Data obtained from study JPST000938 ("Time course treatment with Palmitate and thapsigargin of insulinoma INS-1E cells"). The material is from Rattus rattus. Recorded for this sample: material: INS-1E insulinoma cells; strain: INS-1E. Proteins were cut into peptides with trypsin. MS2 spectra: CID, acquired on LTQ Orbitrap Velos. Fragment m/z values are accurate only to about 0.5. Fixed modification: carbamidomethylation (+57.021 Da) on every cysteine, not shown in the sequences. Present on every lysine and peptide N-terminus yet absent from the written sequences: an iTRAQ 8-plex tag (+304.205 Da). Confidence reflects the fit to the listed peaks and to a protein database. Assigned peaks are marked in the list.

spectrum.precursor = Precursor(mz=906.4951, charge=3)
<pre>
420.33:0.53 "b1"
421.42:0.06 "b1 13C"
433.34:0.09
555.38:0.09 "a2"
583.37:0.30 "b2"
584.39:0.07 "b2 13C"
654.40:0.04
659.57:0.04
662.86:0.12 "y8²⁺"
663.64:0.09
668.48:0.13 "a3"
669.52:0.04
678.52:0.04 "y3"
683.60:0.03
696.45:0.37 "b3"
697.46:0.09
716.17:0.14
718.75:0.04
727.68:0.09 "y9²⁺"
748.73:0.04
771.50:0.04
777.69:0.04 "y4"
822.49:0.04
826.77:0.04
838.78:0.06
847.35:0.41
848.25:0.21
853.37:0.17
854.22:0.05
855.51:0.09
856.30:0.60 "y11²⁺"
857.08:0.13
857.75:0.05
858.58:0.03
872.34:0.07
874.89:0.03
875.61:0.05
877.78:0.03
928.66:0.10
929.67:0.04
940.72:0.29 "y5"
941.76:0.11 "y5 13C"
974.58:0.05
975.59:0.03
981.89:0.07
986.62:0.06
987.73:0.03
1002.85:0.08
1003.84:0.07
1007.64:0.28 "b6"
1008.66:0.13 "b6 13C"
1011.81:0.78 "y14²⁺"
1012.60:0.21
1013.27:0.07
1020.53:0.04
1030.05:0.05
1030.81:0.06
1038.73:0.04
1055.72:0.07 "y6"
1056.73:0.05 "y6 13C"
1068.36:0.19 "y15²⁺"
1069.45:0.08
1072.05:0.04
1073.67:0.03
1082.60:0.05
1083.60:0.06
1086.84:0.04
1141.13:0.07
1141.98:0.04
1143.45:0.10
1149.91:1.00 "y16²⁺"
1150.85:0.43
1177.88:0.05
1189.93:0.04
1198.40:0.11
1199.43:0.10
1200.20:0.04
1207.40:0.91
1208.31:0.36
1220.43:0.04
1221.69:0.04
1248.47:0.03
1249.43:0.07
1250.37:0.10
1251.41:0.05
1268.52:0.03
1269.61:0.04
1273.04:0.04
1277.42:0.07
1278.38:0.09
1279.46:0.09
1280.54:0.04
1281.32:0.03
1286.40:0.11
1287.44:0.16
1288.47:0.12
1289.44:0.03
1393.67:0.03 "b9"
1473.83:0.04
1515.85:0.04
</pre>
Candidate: DYIPVDQEELRDYVKAR
Chance of being right: 99%
Next best: none found
PTMs: only the fixed ones | Calculated monoisotopic mass: 2716.4646 Da | Mass error: -0.4 ppm | Precursor neutral mass: 2716.463 Da | Order taken from the database: P4-D6, Q7-E8, L10-R11, K15-R17